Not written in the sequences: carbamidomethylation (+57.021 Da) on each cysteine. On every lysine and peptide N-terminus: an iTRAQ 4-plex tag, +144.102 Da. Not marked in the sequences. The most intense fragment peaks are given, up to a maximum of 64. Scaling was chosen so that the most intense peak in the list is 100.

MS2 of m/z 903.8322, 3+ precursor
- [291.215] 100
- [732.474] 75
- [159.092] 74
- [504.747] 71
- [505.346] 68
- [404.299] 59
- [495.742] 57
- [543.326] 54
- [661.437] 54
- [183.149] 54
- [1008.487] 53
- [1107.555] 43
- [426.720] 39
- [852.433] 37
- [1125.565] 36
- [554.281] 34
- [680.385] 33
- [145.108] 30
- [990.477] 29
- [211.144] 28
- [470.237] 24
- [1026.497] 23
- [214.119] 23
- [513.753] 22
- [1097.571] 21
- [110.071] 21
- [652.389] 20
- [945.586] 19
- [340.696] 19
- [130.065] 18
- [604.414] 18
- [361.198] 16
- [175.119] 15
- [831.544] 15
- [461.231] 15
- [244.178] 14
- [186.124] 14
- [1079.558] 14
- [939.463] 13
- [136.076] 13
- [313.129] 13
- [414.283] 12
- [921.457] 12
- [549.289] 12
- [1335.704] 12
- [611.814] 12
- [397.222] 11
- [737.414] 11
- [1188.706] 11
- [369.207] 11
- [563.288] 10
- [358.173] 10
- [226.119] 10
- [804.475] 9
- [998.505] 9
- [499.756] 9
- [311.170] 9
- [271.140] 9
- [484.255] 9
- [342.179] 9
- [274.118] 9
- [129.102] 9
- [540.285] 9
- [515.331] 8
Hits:
- VLGEHGDSSVPIWSGVNVAGVTLK 0.99
Formula: C116[13C]6H197N31[15N]2O36; Monoisotopic mass: 2708.4741 Da; Mass error: +0.2 ppm; Matched intensity: 84%; Cleavages seen: 20 of 23; Source protein: L-lactate dehydrogenase C chain (Ldhc, P00342); Peptide ends: one end was not made by the enzyme
Explained peaks:
ion	m/z
imm. H	110.071
intact tag	145.108
imm. W	159.092
int. PI-28	183.149
int. VN-28	186.124
int. PI	211.144
int. VN	214.119
b1	244.178
int. GVN	271.140
int. WS	274.118
y1	291.215
b5^2	340.696
int. NVAG	342.179
int. SGVN	358.173
b6^2	369.207
int. PIW	397.222
y2	404.299
b3	414.283
b7^2	426.720
b8-18^2	461.231
b8^2	470.237
int. PIWS	484.255
b9-18^2	504.747
y3	505.346
b9^2	513.753
a4	515.331
b4	543.326
b10-18^2	554.281
b10^2	563.288
y4	604.414
b11^2	611.814
a5	652.389
y5	661.437
b5	680.385
y6	732.474
y7	831.544
b7	852.433
b8-18	921.457
b8	939.463
y8	945.586
a9	998.505
b9-18	1008.487
b9	1026.497
a10	1097.571
b10-18	1107.555
b10	1125.565
y11	1188.706
b12	1335.704

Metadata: In terms of species, the sample is from Mus musculus. Experimental condition: material: sperm; itraq mix: Cmtm4 knockout and wild type. Peptides were generated by digestion with trypsin. The spectra were recorded on Q Exactive.